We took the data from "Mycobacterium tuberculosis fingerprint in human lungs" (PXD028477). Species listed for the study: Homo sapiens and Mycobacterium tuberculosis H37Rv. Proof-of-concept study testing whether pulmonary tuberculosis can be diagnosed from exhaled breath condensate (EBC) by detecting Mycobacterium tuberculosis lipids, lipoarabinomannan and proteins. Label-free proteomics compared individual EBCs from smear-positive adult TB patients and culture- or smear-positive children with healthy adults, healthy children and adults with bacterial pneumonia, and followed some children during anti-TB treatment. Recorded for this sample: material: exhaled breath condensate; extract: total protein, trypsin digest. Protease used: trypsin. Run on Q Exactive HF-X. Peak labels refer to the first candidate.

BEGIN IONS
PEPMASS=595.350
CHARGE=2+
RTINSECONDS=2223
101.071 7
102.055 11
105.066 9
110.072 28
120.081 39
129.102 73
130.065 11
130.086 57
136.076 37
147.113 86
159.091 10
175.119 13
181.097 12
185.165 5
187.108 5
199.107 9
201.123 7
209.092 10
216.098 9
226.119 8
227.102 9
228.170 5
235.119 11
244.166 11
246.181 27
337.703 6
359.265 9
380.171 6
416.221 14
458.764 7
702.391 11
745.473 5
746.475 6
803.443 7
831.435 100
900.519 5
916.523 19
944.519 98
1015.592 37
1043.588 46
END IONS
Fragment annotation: no assignments
Candidates, best first: not identified
Neutral mass: 1188.685 Da